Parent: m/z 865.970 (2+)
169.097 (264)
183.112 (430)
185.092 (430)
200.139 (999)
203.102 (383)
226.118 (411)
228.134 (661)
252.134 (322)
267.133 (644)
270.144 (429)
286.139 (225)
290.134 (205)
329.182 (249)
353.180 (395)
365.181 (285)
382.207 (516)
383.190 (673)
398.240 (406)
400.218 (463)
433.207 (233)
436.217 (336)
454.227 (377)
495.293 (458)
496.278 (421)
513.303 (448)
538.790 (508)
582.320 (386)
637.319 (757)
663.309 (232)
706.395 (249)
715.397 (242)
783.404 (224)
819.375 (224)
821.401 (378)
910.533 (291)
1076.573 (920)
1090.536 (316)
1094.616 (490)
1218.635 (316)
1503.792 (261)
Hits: {"QVTAIKPATPSPATTTF": 0.99}
Mods: none; Theoretical neutral mass: 1729.9251 Da; Matched intensity: 70%; Protein match: Zinc finger RNA-binding protein (ZFR, Q96KR1); Organism: Homo sapiens; Order not fixed by the main ion series: Q1-V2, P7-T9, P10-S11, P12-T15, T16-F17
Peaks accounted for: 267.133 y2; 637.319 y6; 821.401 y8; 1090.536 y11; 1218.635 y12; 1503.792 y15; 228.134 b2; 329.182 b3; 400.218 b4; 513.303 b5; 910.533 b9; 1094.616 b11; 382.207 b4-18; 383.190 b4-17; 495.293 b5-18; 496.278 b5-17; 200.139 a2; 169.097 PA internal; 185.092 PS internal; 203.102 TT internal; 252.134 PAT-18 internal; 270.144 PAT internal; 286.139 TPS internal; 353.180 PSPA internal; 398.240 KPAT internal; 454.227 PATPS internal

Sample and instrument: Source species: Homo sapiens. Fragment ions were generated by HCD.